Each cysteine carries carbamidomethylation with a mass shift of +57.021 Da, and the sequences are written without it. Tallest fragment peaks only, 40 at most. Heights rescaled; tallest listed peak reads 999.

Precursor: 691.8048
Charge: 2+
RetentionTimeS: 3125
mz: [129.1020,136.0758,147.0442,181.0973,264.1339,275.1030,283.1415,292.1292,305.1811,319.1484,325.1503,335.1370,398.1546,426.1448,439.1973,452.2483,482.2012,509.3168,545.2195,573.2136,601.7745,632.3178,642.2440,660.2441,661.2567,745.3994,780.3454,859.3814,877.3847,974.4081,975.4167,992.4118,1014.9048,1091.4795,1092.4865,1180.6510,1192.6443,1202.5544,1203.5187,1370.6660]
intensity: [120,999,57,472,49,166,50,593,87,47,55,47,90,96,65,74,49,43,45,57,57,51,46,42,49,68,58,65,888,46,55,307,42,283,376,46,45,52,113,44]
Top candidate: YQVDPD(-h2o)ACFSAK, 85% / anything else, 15%
PTMs: dehydration on D6; Formula: C61H87N15O20S; Calculated mass: 1381.5973 Da; Backbone bonds with an ion: 5 of 11; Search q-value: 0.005; Species: Mus musculus; Observed mass: 1381.595 Da
Assigned peaks:
* 305.1811 = y(3)
* 452.2483 = y(4)
* 877.3847 = y(8)
* 439.1973 = y(8)(2+)
* 992.4118 = y(9)
* 1091.4795 = y(10)
* 292.1292 = b(2)
* 129.1020 = y(1)-18
* 859.3814 = y(8)-18
* 974.4081 = y(9)-18
* 275.1030 = b(2)-17
* 264.1339 = a(2)
* 426.1448 = internal PD(-h2o)AC
* 573.2136 = internal PD(-h2o)ACF
* 660.2441 = internal PD(-h2o)ACFS
* 136.0758 = imm(Y)
* 975.4167 = y(9)-18 isotope
* 1092.4865 = y(10) isotope

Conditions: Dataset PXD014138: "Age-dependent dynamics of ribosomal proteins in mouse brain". The sample was obtained from Mus musculus. Recorded for this sample: strain: CD-1 IGS. Protease: trypsin. For these measurements the instrument was Orbitrap Fusion.